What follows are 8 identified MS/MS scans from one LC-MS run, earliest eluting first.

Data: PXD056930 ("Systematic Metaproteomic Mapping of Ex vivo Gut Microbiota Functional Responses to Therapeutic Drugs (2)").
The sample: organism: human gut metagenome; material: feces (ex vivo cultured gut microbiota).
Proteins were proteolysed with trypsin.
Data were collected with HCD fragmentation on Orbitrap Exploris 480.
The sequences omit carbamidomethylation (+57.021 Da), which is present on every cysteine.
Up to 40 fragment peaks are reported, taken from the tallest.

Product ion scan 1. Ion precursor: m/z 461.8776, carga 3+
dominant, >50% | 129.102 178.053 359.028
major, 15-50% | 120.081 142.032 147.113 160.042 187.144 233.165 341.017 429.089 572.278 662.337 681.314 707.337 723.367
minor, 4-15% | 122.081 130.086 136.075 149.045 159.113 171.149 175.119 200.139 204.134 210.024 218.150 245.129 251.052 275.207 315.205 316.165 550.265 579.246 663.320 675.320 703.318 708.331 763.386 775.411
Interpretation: ERTGAGMMDCKK
Match probability: 90%
Other candidates: none in contention
Modifications: only the fixed ones
Molecular formula: C53H94N18O19S3
Calculated mass: 1382.6105 Da
Cleavages seen: 5 of 11
Order taken from the database: E1-G6, D9-C10
Ions assigned: 147.11: y1; 275.21: y2; 550.27: y4; 572.28: b6; 703.32: b7; 129.10: y1-H2O; 130.09: y1-NH3; 675.32: a7

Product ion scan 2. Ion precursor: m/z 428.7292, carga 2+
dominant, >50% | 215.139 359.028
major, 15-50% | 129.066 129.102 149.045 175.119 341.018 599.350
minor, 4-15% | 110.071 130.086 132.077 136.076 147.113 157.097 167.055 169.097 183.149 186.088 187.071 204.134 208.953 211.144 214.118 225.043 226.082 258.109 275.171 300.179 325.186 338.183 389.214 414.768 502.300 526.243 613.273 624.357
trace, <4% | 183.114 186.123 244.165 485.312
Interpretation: AGEPLNAGK
Match probability: 99%
Other candidates: none in contention
Modifications: none
Molecular formula: C36H61N11O13
Calculated mass: 855.4450 Da
Cleavages seen: 7 of 8
Order taken from the database: A1-G2
Ions assigned: 147.11: y1; 204.13: y2; 275.17: y3; 389.21: y4; 502.30: y5; 599.35: y6; 300.18: y6^2; 129.07: b2; 258.11: b3; 129.10: y1-H2O; 130.09: y1-NH3; 186.12: y2-H2O; 325.19: internal PLN

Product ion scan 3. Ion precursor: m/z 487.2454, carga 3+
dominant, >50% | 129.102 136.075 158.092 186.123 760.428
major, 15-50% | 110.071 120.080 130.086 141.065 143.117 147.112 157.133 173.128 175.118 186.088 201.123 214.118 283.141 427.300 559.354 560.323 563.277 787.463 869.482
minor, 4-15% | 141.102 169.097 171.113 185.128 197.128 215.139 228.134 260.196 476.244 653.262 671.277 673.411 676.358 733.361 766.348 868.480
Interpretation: MSHVESLLSSNQK
Match probability: 90%
Other candidates: none in contention
Modifications: none
Molecular formula: C60H102N18O22S
Calculated mass: 1458.7137 Da
Cleavages seen: 5 of 12
Order taken from the database: M1-S6, S10-Q12
Ions assigned: 147.11: y1; 476.24: y4; 563.28: y5; 676.36: y6; 671.28: b6; 129.10: y1-H2O; 130.09: y1-NH3; 653.26: b6-H2O; 766.35: b7-H2O; 110.07: imm(H)

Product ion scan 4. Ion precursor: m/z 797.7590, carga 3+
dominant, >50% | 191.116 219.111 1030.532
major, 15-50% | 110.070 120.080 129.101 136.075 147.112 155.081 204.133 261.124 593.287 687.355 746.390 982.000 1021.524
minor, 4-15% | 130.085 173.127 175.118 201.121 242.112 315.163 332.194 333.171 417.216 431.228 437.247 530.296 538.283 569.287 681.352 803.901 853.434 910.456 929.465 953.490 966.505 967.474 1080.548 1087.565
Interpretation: AFLPGSLVDTRPVKDTTPYEGK
Match probability: 99%
Other candidates: none in contention
Modifications: none
Molecular formula: C108H171N27O34
Calculated mass: 2390.2482 Da
Cleavages seen: 12 of 21
Order taken from the database: A1-F2, S6-L7, T10-P12, V13-T17, P18-Y19
Ions assigned: 147.11: y1; 204.13: y2; 333.17: y3; 593.29: y5; 569.29: y10^2; 746.39: y13^2; 803.90: y14^2; 853.43: y15^2; 953.49: y17^2; 982.00: y18^2; 1030.53: y19^2; 219.11: b2; 332.19: b3; 129.10: y1-H2O; 130.09: y1-NH3; 315.16: y3-H2O; 687.36: y12-NH3^2; 1021.52: b19-NH3^2; 191.12: a2; 155.08: internal PG; 173.13: internal SL-CO; 201.12: internal SL; 242.11: internal PGS; 120.08: imm(F); 136.08: imm(Y)

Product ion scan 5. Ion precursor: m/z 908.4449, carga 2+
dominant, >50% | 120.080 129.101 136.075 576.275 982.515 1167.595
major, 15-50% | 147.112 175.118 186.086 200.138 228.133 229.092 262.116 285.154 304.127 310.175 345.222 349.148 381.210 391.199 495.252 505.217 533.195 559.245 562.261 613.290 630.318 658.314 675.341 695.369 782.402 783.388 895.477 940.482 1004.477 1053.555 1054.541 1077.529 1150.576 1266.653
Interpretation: SSFNNVNASISSINAYK
Match probability: 99%
Other candidates: none in contention
Modifications: none
Molecular formula: C78H122N22O28
Calculated mass: 1814.8799 Da
Cleavages seen: 11 of 16
Order taken from the database: S1-N5, S12-I13
Ions assigned: 147.11: y1; 310.18: y2; 381.21: y3; 495.25: y4; 695.37: y6; 782.40: y7; 895.48: y8; 982.52: y9; 1053.56: y10; 1167.60: y11; 1266.65: y12; 129.10: y1-H2O; 1150.58: y11-NH3; 304.13: b3-H2O; 533.20: b5-NH3; 186.09: internal NA; 200.14: internal IN-CO; 228.13: internal IN; 229.09: internal NN; 262.12: internal FN; 285.15: internal VNA; 349.15: internal SFN; 120.08: imm(F); 136.08: imm(Y)

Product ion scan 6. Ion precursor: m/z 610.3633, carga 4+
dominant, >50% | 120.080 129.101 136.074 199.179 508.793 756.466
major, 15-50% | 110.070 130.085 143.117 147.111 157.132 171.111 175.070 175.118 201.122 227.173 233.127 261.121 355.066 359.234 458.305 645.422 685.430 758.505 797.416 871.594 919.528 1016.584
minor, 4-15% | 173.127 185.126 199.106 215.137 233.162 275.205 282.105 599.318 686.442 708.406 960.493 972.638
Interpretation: LIGSAQRVPTPTGSTTILTAVVKK
Match probability: 90%
Other candidates: none in contention
Modifications: none
Molecular formula: C108H192N30O33
Calculated mass: 2437.4268 Da
Cleavages seen: 7 of 23
Order taken from the database: G3-T15, T19-V22
Ions assigned: 147.11: y1; 275.21: y2; 645.42: y6; 758.51: y7; 871.59: y8; 972.64: y9; 227.17: b2; 129.10: y1-H2O; 130.09: y1-NH3; 708.41: b7-H2O; 199.18: a2
Probably mixed in: DSPYANIVAIR, charge 2, m/z 609.83; its peaks: 175.12: y1; 359.23: y3; 458.31: y4; 685.43: y6; 756.47: y7; 919.53: y8; 1016.58: y9

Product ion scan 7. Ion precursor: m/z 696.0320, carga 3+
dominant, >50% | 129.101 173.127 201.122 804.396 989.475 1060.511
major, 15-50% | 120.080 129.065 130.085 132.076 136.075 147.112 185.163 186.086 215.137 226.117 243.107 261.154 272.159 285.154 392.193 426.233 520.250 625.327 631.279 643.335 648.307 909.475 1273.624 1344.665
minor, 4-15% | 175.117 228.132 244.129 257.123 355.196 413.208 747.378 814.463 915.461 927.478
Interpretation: SLATAAGAVAGGVAGQGVQGAMNK
Match probability: 99%
Other candidates: none in contention
Modifications: none
Molecular formula: C86H148N28O30S
Calculated mass: 2085.0637 Da
Cleavages seen: 15 of 23
Order taken from the database: S1-L2, T4-A8, G15-Q16, G20-A21
Ions assigned: 147.11: y1; 261.15: y2; 392.19: y3; 520.25: y5; 648.31: y6; 747.38: y7; 804.40: y8; 989.48: y10; 1060.51: y11; 1273.62: y14; 1344.67: y15; 201.12: b2; 272.16: b3; 643.34: b8; 927.48: b12; 129.10: y1-H2O; 130.09: y1-NH3; 244.13: y2-NH3; 631.28: y6-NH3; 355.20: b4-H2O; 426.23: b5-H2O; 625.33: b8-H2O; 909.48: b12-H2O; 173.13: a2; 129.07: internal AG; 186.09: internal GQ; 228.13: internal VQ; 243.11: internal GQG; 257.12: internal AGQ; 285.15: internal QGV; 413.21: internal QGVQ

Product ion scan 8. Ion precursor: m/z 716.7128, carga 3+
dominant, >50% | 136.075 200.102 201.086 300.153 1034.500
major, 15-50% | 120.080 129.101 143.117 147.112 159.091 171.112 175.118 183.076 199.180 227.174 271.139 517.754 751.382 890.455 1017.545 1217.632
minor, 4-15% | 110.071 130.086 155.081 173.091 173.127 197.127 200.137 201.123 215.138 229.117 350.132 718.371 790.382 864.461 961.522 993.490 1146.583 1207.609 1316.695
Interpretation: AQAVYDALVAEGVKESQLEK
Match probability: 90%
Other candidates: none in contention
Modifications: none
Molecular formula: C94H154N24O33
Calculated mass: 2147.1110 Da
Cleavages seen: 7 of 19
Order taken from the database: A1-Q2, V4-L8, G12-E19
Ions assigned: 147.11: y1; 1017.55: y9; 1146.58: y10; 1217.63: y11; 1316.70: y12; 200.10: b2; 271.14: b3; 129.10: y1-H2O; 130.09: y1-NH3; 183.08: b2-NH3; 300.15: internal DAL; 350.13: internal YDA; 136.08: imm(Y)